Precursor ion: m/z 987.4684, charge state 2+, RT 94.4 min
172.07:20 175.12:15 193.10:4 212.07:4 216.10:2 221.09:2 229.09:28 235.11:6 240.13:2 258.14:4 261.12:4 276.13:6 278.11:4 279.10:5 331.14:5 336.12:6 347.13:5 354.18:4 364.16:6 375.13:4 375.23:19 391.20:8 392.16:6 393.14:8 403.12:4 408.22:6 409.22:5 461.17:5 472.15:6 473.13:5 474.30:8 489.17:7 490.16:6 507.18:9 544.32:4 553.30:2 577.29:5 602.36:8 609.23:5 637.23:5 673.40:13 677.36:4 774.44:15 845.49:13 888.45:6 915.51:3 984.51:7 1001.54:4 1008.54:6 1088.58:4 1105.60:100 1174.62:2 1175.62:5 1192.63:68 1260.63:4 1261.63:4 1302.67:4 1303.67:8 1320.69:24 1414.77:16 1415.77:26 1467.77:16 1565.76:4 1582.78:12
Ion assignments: 172.07 b2 | 175.12 y1 | 193.10 GY-CO internal | 212.07 b3-NH3 | 216.10 QS internal | 221.09 GY internal | 229.09 b3 | 235.11 YA internal | 261.12 PY internal | 276.13 FQ internal | 278.11 GGY internal | 279.10 YD internal | 336.12 GYD internal | 364.16 a4 | 375.13 b4-NH3 | 375.23 y3 | 392.16 b4 | 393.14 GGYD internal | 474.30 y4 | 489.17 b5-H2O | 490.16 b5-NH3 | 507.18 b5 | 553.30 y10^2 | 602.36 y5 | 637.23 b6-NH3 | 673.40 y6 | 774.44 y7 | 845.49 y8 | 1008.54 y9 | 1088.58 y10-NH3 | 1105.60 y10 | 1174.62 y11-H2O | 1192.63 y11 | 1302.67 y12-H2O | 1303.67 y12-NH3 | 1320.69 y12 | 1467.77 y13 | 1565.76 y14-NH3 | 1582.78 y14
Candidate: NGGYDFQSPYATAQVSLR (prob. 99%)
PTMs: none; Molecular formula: C87H128N24O29; Calculated monoisotopic mass: 1972.9279 Da; Share of listed intensity explained: 76%; Backbone bonds with an ion: 15 of 17; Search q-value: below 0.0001; Taxon: Ruegeria pomeroyi

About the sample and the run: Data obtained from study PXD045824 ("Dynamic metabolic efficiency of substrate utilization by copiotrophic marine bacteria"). Species listed for the study: Alteromonas macleodii and Ruegeria pomeroyi DSS-3. Sample conditions: strain: DSS-3; material: cells; medium: acetate. For digestion, trypsin was used. Data acquired on Orbitrap Fusion.